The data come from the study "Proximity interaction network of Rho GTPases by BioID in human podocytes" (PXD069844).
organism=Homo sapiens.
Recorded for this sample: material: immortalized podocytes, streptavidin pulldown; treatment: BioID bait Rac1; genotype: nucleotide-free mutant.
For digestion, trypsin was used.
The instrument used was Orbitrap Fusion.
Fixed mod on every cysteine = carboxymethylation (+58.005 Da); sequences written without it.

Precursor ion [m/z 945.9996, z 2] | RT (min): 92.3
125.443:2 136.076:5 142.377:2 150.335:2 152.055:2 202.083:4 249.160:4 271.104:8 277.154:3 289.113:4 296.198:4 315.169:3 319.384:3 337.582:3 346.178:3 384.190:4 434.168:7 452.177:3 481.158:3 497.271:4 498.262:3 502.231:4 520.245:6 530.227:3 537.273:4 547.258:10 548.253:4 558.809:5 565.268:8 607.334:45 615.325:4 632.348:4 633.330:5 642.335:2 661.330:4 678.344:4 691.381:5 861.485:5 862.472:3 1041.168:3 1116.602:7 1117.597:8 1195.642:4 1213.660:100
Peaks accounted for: 691.381 y7 | 861.485 y9 +AV | 1116.602 y12 +PSA | 558.809 y12++ | 1213.660 y13 +P | 607.334 y13++ | 277.154 b2 +IY | 565.268 b5 +SNS | 678.344 b6 +L | 1195.642 y13-H2O | 346.178 b3-H2O | 547.258 b5-H2O | 661.330 b6-NH3 | 249.160 a2 | 537.273 a5 | 202.083 internal SN | 315.169 internal NSL | 452.177 internal YSNS | 497.271 internal PSAAVA | 136.076 immonium Y | 1117.597 y12 isotope
Call: IYSNSLPPSAAVAASSSLR
Reliability: strong
Other possibilities: none found
PTMs: none; Formula: C82H135N23O28; Mass error: -0.0 ppm; Explained intensity: 74%; Cleavages seen: 6 of 18; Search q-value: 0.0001; Organism: Homo sapiens; Order not shown by the fragments: I1-Y2, S3-S5, P8-A10, A11-V12, A13-R19